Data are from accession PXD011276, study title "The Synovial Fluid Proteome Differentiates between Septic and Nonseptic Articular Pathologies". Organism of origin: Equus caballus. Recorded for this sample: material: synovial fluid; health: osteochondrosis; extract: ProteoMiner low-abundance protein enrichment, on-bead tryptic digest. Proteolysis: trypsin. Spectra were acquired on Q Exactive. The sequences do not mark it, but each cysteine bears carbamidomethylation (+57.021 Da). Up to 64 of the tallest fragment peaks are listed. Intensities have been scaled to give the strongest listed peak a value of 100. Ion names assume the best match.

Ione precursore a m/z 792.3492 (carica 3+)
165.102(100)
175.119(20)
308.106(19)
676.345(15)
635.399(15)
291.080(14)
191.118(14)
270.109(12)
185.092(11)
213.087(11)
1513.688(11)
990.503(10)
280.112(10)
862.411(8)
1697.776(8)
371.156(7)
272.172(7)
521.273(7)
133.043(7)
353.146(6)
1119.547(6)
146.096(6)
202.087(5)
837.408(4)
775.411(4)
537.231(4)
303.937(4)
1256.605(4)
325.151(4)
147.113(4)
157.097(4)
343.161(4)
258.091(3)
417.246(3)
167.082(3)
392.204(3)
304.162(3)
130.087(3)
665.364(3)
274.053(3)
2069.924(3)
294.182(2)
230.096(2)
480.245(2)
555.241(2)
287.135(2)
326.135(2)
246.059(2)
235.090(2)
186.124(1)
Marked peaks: 133.04 [immonium C(cam)], 175.12 [y(1)], 270.11 [int. PDG], 280.11 [a(2)], 287.14 [y(2)-NH3], 304.16 [y(2)], 308.11 [b(2)], 343.16 [int. GTPS], 371.16 [int. PDGT], 417.25 [y(3)], 555.24 [int. PDGTPS], 676.35 [y(5)], 862.41 [y(7)], 990.50 [y(8)], 1119.55 [y(9)], 1256.61 [y(10)], 1513.69 [y(12)], 1697.78 [y(14)]
Leading candidate: FCPDGTPSPCHEKADCVLER, probability 99%
Error: +4.9 ppm | Taxon: Equus caballus | Measured neutral mass: 2374.026 Da